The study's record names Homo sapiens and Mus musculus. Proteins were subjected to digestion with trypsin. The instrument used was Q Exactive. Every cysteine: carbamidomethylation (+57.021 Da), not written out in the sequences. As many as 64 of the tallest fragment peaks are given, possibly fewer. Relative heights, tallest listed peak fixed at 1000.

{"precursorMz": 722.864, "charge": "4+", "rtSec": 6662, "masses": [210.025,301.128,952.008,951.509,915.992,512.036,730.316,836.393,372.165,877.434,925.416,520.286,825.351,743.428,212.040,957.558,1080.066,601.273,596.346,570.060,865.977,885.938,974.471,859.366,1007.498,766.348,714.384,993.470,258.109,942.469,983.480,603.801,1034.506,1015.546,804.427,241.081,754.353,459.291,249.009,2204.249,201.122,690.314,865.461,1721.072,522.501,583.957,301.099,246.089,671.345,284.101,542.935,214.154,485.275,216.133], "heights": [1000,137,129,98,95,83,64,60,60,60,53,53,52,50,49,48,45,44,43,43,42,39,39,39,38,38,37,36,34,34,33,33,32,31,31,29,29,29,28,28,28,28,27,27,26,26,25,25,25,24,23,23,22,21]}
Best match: YHAASAEEQATIERNPYTIFHQALK
Posterior probability: 0.99
Runners-up: -
PTMs: none
Intensity explained: 30%
Backbone bonds with an ion: 13 of 24
From protein: Small ribosomal subunit protein uS7m (MRPS7, Q9Y2R9)
Residues: 126-150
Measured neutral mass: 2887.427 Da
Order not fixed by the main ion series: Y1-H2, A4-A6, I12-N15, P16-Y17, T18-I19, Q22-K25
Annotation: 301.128 (b2); 372.165 (b3); 459.291 (y4); 596.346 (y5); 601.273 (b6); 730.316 (b7); 743.428 (y6); 836.393 (b15^2); 859.366 (b8); 865.461 (y14^2); 915.992 (y15^2); 951.509 (y16^2); 952.008 (y16^2 iso1); 957.558 (y8); 1015.546 (y17^2); 1080.066 (y18^2)